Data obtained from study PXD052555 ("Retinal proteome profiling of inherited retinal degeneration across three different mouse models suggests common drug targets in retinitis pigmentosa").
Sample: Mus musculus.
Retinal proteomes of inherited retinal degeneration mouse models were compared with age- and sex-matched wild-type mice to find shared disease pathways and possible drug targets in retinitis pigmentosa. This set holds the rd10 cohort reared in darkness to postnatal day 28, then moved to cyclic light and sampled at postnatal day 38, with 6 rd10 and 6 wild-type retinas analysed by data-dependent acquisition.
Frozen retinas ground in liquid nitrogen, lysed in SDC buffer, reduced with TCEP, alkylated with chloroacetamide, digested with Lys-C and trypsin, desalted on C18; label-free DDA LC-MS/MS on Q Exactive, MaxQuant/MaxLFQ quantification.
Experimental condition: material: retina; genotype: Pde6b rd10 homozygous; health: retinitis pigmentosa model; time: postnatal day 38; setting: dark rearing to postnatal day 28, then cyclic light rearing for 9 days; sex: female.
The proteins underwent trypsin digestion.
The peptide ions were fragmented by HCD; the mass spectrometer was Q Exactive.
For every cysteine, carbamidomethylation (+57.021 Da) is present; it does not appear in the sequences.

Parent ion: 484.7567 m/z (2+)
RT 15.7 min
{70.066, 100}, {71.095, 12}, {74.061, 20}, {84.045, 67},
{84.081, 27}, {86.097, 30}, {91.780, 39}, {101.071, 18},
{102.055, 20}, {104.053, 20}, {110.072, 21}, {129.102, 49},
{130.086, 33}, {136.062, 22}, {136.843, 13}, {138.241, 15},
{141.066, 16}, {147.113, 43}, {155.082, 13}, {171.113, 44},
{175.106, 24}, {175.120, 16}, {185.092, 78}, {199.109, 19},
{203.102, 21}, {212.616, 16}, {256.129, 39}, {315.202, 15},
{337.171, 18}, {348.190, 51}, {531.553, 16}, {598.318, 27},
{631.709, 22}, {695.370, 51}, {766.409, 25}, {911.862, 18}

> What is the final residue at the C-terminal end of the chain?
Lysine (K)

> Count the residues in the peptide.
10 residues long.

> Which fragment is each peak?
70.066 (immonium P), 74.061 (a1), 84.045 (immonium E-H2O), 84.081 (immonium K-NH3), 102.055 (immonium E), 129.102 (y1-H2O), 130.086 (y1-NH3), 147.113 (y1), 155.082 (int(PG)), 175.106 (a2), 185.092 (b2-H2O), 203.102 (b2), 256.129 (b3-H2O), 315.202 (y3), 348.190 (y7++), 598.318 (y6), 695.370 (y7), 766.409 (y8)

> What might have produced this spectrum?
{"TTAPGPEPAK": "99%"}